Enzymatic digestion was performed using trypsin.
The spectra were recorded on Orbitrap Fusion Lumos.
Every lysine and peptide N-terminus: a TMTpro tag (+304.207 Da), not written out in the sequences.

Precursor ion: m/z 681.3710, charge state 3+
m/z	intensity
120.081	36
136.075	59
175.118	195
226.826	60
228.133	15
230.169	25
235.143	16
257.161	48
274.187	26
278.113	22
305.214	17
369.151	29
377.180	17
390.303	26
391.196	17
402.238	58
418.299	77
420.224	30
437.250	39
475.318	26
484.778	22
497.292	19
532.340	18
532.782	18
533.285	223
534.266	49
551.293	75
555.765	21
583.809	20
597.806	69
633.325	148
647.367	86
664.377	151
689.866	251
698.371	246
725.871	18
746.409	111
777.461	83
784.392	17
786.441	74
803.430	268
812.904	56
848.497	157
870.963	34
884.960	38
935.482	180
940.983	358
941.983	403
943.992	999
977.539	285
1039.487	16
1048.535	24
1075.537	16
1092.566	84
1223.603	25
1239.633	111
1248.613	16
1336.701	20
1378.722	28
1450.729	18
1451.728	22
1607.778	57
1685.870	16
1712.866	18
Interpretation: IGGDRFDEAIINYVR
Match confidence: 0.99
Mods: only the fixed ones
Calculated mass: 2041.0917 Da
Precursor neutral mass: 2041.091 Da
Order not fixed by the main ion series: none
Fragment assignments:
120.081	36	immonium F
136.075	59	immonium Y
175.118	195	y1
226.826	60	unknown
228.133	15	internal IN
230.169	25	unknown
235.143	16	unknown
257.161	48	y2-NH3
274.187	26	y2
278.113	22	internal NY
305.214	17	cleaved tag
369.151	29	unknown
377.180	17	internal NYV
390.303	26	a1
391.196	17	internal INY
402.238	58	b5^2
418.299	77	b1
420.224	30	y3-NH3
437.250	39	y3
475.318	26	b2
484.778	22	unknown
497.292	19	unknown
532.340	18	b3
532.782	18	unknown
533.285	223	b7^2
534.266	49	y4-NH3
551.293	75	y4
555.765	21	unknown
583.809	20	unknown
597.806	69	b8^2
633.325	148	b9^2
647.367	86	b4
664.377	151	y5
689.866	251	b10^2
698.371	246	y11^2
725.871	18	unknown
746.409	111	b11^2
777.461	83	y6
784.392	17	y13^2
786.441	74	b5-NH3
803.430	268	b12^2
812.904	56	y14^2
848.497	157	y7
870.963	34	unknown
884.960	38	b13^2
935.482	180	unknown
940.983	358	unknown
941.983	403	unknown
943.992	999	unknown
977.539	285	y8
1039.487	16	unknown
1048.535	24	b7-NH3
1075.537	16	y9-NH3
1092.566	84	y9
1223.603	25	unknown
1239.633	111	y10
1248.613	16	b9-NH3
1336.701	20	unknown
1378.722	28	b10
1450.729	18	unknown
1451.728	22	unknown
1607.778	57	y14-NH3
1685.870	16	unknown
1712.866	18	unknown